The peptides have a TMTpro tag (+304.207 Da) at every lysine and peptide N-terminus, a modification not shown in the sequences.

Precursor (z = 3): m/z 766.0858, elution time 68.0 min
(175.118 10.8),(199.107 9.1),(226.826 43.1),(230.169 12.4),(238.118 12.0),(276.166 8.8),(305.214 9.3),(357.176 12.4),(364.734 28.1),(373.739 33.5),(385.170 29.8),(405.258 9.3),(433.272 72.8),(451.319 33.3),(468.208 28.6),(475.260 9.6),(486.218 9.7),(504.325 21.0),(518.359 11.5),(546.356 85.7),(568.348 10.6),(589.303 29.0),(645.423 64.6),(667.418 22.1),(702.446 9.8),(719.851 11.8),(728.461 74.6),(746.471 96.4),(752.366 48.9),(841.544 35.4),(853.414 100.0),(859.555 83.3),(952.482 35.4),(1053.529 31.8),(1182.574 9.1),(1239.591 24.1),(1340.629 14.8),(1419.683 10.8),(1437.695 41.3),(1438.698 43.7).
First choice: QIVTLPTGETVTYNAQTR (0.99)
Elemental formula: C94[13C]7H167N25[15N]2O33
Explained intensity: 78%
Cleavages seen: 16 of 17
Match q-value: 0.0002
Protein match: Uncharacterized protein (Bd2443, Q6MKF1)
Residues: 359-376
Taxon: Bdellovibrio bacteriovorus
Neutral mass: 2295.236 Da
Ion assignments:
(175.118 10.8) "y1",(199.107 9.1) "internal-PT",(226.826 43.1) "?",(230.169 12.4) "?",(238.118 12.0) "?",(276.166 8.8) "y2",(305.214 9.3) "cleaved tag",(357.176 12.4) "?",(364.734 28.1) "?",(373.739 33.5) "?",(385.170 29.8) "internal-PTGE",(405.258 9.3) "?",(433.272 72.8) "b1",(451.319 33.3) "?",(468.208 28.6) "?",(475.260 9.6) "y4",(486.218 9.7) "internal-PTGET",(504.325 21.0) "?",(518.359 11.5) "a2",(546.356 85.7) "b2",(568.348 10.6) "?",(589.303 29.0) "y5",(645.423 64.6) "b3",(667.418 22.1) "?",(702.446 9.8) "?",(719.851 11.8) "?",(728.461 74.6) "b4-H2O",(746.471 96.4) "b4",(752.366 48.9) "y6",(841.544 35.4) "b5-H2O",(853.414 100.0) "y7",(859.555 83.3) "b5",(952.482 35.4) "y8",(1053.529 31.8) "y9",(1182.574 9.1) "y10",(1239.591 24.1) "y11",(1340.629 14.8) "y12",(1419.683 10.8) "y13-H2O",(1437.695 41.3) "y13",(1438.698 43.7) "y13 iso1".

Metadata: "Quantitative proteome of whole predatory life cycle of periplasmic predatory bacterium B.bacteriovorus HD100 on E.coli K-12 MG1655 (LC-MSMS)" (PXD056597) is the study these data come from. Sample origin: Bdellovibrio bacteriovorus HD100. Conditions of this sample: strain: HD100 and K-12 MG1655; material: cell pellet; genotype: wild type; medium: Ca/HEPES buffer. The protease here was trypsin. Instrument | Orbitrap Fusion Lumos.